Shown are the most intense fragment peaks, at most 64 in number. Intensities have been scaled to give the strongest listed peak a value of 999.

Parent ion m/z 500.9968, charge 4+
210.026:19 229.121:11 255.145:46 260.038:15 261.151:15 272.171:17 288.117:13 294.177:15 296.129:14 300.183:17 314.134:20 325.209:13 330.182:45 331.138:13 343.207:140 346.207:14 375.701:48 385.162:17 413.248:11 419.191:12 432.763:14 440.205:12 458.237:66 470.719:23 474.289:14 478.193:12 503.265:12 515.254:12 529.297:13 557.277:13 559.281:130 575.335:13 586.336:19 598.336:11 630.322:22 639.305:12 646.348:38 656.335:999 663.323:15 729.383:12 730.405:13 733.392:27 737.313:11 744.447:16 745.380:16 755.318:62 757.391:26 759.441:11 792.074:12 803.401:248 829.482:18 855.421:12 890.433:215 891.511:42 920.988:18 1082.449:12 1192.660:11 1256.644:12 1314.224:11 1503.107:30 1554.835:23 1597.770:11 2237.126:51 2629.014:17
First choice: SDEDAVKLNHFEQAIER
Confidence in the match: good
Runners-up: nothing close
Molecular formula: C85H133N25O31; Precursor mass error: -0.9 ppm; Share of listed intensity explained: 3%; Bonds covered: 4 of 16; Species: Saccharomyces cerevisiae; Residues the ladder does not order: S1-D4, A5-K7, L8-N9, H10-F11, E12-R17
Fragment ions:
745.380: y6
515.254: y8++ +HF
1256.644: y10 +LN
1554.835: y13 +AVK
598.336: y5-H2O
733.392: y12-H2O++

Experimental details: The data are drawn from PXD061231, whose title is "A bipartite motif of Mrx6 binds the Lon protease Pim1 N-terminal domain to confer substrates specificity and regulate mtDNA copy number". Sample from Saccharomyces cerevisiae. Experimental condition: material: mitochondria. Digestion of the proteins employed trypsin. MS instrument: impact II. These are deconvoluted peaks, so an ion of higher charge, the precursor included, can appear at its 1+ m/z.